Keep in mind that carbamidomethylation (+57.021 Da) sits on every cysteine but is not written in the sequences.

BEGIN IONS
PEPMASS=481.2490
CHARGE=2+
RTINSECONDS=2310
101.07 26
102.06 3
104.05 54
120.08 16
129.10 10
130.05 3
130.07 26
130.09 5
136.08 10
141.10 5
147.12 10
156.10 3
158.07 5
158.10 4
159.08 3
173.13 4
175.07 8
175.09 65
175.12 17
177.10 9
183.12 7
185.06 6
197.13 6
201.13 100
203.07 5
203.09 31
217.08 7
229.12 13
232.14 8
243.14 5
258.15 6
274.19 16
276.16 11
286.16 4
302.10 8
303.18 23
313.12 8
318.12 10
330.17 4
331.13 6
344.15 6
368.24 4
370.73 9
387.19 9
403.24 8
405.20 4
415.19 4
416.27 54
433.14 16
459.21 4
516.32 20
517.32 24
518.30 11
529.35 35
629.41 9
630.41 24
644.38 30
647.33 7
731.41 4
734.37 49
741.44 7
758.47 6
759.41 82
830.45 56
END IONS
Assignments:
104.05: imm(M)
158.10: y1-17
175.09: a2
175.12: y1
201.13: internal DI-28
203.09: b2
229.12: internal DI
232.14: y2
286.16: y3-17
302.10: internal ADD
303.18: y3
318.12: b3
344.15: internal DDI
415.19: internal ADDI
416.27: y4
433.14: b4
529.35: y5
644.38: y6
759.41: y7
830.45: y8
Sequence: MADDIIAGR
ID confidence: almost certain, 99%
Other contenders: none in contention
Modified residues: none
Intensity explained: 59%
Cleavages seen: 8 of 8
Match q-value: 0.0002
Protein: 23S rRNA (Guanosine(2251)-2'-O)-methyltransferase RlmB (rlmB, A0A1D2KGZ7)
Precursor neutral mass: 960.483 Da
Order not fixed by the main ion series: none

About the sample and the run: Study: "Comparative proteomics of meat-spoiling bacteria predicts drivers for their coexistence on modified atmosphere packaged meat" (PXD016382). Enzymatic digestion was performed using trypsin. Mass spectrometer: Q Exactive HF-X. Fragmentation method: HCD.